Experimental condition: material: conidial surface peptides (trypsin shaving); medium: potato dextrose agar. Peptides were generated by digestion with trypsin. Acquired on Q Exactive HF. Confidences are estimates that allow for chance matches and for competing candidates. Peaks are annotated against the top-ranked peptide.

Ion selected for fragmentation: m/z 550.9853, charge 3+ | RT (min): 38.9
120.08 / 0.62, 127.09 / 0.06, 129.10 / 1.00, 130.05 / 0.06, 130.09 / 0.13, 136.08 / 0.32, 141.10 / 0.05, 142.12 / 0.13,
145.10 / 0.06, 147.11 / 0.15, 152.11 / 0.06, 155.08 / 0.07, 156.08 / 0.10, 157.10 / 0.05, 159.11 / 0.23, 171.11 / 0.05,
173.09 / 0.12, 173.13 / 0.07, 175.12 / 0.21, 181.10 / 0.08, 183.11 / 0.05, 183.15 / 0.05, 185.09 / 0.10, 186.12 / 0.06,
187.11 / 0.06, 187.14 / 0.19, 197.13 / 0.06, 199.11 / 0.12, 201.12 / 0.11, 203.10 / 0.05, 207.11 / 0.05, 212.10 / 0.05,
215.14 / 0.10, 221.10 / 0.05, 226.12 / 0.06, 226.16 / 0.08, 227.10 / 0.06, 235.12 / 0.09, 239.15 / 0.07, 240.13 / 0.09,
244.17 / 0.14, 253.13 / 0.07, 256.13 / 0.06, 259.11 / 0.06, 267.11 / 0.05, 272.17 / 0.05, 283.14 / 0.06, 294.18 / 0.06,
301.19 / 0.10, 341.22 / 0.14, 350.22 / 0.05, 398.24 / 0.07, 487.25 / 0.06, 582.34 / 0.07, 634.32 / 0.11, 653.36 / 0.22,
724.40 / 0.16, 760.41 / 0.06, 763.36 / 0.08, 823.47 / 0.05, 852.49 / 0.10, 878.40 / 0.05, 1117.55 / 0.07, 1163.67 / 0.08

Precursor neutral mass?
It is 1649.934 Da, since (m/z − 1.00728) × 3 gives that value.

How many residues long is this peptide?
17 residues.

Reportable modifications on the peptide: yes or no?
No modification to report.

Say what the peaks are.
147.11: y1+, 244.17: y2+, 341.22: y3+, 171.11: y3++, 398.24: y4+, 653.36: y7+, 724.40: y8+, 852.49: y9+, 1163.67: y12+, 582.34: y12++, 215.14: b2+, 129.10: y1-H2O+, 130.09: y1-NH3+, 226.16: y2-H2O+, 197.13: b2-H2O+, 187.14: a2+, 226.12: AGP internal, 256.13: APS internal

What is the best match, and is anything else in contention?
LTTATPTLKAPSAGPPK
Confidence: 99%

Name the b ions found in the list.
b2.